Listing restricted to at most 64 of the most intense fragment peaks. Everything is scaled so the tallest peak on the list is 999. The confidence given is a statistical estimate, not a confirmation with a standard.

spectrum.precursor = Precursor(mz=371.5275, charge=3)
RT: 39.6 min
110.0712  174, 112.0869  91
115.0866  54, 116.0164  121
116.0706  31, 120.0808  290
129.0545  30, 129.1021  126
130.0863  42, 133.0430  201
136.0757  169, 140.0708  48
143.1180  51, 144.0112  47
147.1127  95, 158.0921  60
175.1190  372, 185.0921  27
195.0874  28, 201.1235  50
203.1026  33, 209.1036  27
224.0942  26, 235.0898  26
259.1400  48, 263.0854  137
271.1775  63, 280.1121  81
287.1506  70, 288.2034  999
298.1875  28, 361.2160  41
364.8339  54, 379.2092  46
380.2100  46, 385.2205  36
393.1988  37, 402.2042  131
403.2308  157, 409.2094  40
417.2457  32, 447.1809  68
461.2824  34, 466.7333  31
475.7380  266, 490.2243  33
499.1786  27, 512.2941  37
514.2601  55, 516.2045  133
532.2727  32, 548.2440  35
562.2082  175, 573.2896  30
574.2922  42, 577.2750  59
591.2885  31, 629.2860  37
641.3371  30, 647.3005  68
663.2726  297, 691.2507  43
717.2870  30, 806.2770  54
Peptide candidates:
1) TEAGLEHISR: 30%
2) something else: 70%
Labelled peaks: {"imm H": 110.0712, "imm R-17": 112.0869, "y(1)-17": 158.0921, "y(1)": 175.1190, "a(2)": 203.1026, "y(4)": 512.2941, "y(5)": 641.3371}

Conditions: Proteins were cut into peptides with trypsin. Instrument and fragmentation method: Orbitrap Exploris 480, HCD.